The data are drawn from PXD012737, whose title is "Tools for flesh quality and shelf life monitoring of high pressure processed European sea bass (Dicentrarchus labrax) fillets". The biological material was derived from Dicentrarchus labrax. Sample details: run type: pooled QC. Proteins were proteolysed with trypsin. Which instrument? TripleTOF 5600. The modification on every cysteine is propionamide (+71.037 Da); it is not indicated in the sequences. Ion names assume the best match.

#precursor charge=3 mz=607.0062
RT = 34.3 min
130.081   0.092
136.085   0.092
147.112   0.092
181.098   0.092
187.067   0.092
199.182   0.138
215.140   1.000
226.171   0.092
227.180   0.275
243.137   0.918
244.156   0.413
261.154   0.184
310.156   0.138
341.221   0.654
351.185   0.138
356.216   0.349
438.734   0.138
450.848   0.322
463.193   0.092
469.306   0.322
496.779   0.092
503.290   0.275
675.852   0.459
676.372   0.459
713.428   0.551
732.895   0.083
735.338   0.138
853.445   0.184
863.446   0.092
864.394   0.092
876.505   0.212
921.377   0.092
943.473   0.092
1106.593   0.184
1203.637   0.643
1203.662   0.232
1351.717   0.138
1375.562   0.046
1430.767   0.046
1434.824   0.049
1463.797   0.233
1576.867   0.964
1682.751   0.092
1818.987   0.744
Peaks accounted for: 147.11: y1, 341.22: y3, 876.51: y7, 675.85: y11²⁺, 1463.80: y12, 1576.87: y13, 243.14: b2, 356.22: b3, 469.31: b4, 713.43: b6, 1106.59: b9, 1203.64: b10, 215.14: a2, 503.29: int. EIIF, 735.34: int. PTEYPF
Proposed peptide: IEIIFPTEYPFKPPK
P(correct): 0.99
Monoisotopic mass: 1817.9968 Da
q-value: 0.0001
Protein: E2 ubiquitin-conjugating enzyme (ube2l3b, A0A8P4GB91)
Protein positions: 54-68
Precursor neutral mass: 1817.997 Da